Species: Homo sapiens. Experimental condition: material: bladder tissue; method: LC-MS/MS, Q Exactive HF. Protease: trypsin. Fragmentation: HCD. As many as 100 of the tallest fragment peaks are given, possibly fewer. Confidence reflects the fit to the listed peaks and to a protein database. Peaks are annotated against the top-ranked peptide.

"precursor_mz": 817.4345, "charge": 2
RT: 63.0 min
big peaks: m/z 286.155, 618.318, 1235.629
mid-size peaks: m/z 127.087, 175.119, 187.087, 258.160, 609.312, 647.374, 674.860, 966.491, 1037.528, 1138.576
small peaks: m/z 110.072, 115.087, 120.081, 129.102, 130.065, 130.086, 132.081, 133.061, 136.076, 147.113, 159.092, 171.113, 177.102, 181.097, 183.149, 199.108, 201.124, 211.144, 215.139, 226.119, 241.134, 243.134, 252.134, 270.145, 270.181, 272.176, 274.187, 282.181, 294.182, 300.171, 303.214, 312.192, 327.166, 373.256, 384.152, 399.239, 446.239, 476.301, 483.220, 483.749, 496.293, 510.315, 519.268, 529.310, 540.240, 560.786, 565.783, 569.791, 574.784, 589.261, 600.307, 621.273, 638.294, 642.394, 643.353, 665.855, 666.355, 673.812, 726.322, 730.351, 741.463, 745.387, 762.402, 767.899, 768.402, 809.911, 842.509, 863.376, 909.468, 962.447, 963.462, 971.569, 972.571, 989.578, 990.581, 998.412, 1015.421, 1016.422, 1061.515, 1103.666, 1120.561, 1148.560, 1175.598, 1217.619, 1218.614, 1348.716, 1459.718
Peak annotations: 175.12 y(1)+; 274.19 y(2)+; 373.26 y(3)+; 510.32 y(4)+; 647.37 y(5)+; 762.40 y(6)+; 909.47 y(7)+; 966.49 y(8)+; 483.75 y(8)++; 1037.53 y(9)+; 519.27 y(9)++; 1138.58 y(10)+; 569.79 y(10)++; 1235.63 y(11)+; 618.32 y(11)++; 1348.72 y(12)+; 674.86 y(12)++; 767.90 y(13)++; 286.16 b(2)+; 399.24 b(3)+; 496.29 b(4)+; 1120.56 y(10)-H2O+; 560.79 y(10)-H2O++; 1217.62 y(11)-H2O+; 609.31 y(11)-H2O++; 665.86 y(12)-H2O++; 258.16 a(2)+; 171.11 int PT-CO; 181.10 int PT-H2O; 183.15 int LP-CO; 199.11 int PT; 211.14 int LP; 252.13 int PTA-H2O; 270.15 int PTA; 272.18 int WL-CO; 294.18 int LPT-H2O; 300.17 int WL; 312.19 int LPT; 327.17 int PTAG; 589.26 int PTAGFD; 110.07 imm. H; 120.08 imm. F; 159.09 imm. W; 666.36 y(12)-H2O++ M+1; 768.40 y(13)++ M+1; 1218.61 y(11)-H2O+ M+1
Proposed peptide: VWLPTAGFDHHVVR [confident]
Mods: none
Backbone bonds with an ion: 13 of 13
From protein: Phosphatidylinositol 4-kinase beta (PI4KB, Q9UBF8)
Location: 367-380
Species: Homo sapiens
Observed mass: 1632.854 Da
Order not shown by the fragments: none